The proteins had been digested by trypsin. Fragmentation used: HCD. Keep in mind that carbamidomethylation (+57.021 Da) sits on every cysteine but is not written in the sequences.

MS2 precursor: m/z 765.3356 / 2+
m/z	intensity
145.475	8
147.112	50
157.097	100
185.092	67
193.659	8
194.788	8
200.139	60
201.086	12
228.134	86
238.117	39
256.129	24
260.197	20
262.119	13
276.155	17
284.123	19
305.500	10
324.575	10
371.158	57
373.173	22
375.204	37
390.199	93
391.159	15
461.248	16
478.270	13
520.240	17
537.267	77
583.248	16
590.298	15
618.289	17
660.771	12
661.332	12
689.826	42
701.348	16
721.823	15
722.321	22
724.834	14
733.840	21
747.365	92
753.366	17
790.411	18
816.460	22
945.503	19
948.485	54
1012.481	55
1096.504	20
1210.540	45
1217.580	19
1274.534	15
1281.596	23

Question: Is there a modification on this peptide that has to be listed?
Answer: Yes. Modification(s): oxidation on M5 and oxidation on M9.

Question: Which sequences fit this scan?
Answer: SPADM(ox)GTTM(ox)QSMLK [0.95]

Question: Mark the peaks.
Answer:
| m/z | ion |
|---|---|
| 147.112 | y1 |
| 157.097 | a2 |
| 185.092 | b2 |
| 228.134 | a3 |
| 238.117 | b3-H2O |
| 256.129 | b3 |
| 260.197 | y2 |
| 284.123 | PAD internal |
| 371.158 | b4 |
| 461.248 | y4-NH3 |
| 478.270 | y4 |
| 689.826 | y13-CH4SO++ |
| 721.823 | y13++ |
| 722.321 | y13++ isotope |
| 753.366 | y6 |
| 790.411 | y7-CH4SO |
| 948.485 | y9-CH4SO |
| 1012.481 | y9 |
| 1210.540 | y11-CH4SO |
| 1274.534 | y11 |

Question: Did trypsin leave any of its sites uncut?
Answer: Missed sites: 0.

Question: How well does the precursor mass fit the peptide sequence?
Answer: Calculated m/z: 765.3359; error: -0.3 ppm.

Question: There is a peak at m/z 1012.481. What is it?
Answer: m/z 1012.481 is due to y9, that is, the last 9 residues (GTTMQSMLK), charge 1+.

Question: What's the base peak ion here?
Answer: The ion at m/z 157.097 is a2, corresponding to the first 2 residues (SP), charge 1+, minus CO.